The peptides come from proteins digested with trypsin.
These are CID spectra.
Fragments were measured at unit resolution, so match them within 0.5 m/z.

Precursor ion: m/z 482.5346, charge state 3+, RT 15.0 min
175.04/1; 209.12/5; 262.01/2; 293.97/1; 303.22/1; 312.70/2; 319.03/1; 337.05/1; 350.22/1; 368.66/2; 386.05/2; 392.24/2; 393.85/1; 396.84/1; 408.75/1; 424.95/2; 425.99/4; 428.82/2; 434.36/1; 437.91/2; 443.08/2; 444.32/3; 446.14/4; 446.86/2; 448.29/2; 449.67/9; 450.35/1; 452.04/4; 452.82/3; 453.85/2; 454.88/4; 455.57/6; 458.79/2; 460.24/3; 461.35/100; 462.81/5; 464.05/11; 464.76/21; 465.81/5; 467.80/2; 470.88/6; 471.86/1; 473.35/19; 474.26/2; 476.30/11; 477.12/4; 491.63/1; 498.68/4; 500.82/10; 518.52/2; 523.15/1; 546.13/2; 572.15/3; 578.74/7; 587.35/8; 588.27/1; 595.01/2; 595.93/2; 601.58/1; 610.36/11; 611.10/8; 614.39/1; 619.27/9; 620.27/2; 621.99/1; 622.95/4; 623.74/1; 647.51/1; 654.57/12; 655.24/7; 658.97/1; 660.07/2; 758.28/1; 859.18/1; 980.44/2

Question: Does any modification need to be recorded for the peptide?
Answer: The answer is yes: dioxidation on M6 and oxidation on M9.

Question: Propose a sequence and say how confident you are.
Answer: {"HAQEEM(+31.99)THM(+15.99)QR": "90%"}

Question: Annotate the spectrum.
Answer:
209.12  b2
448.29  b4-H2O
498.68  b8++
572.15  b9++
587.35  y4
588.27  y4 M+1
610.36  y9-H2O++
619.27  y9++
654.57  y10++

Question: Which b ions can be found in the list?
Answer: b2, b8 and b9.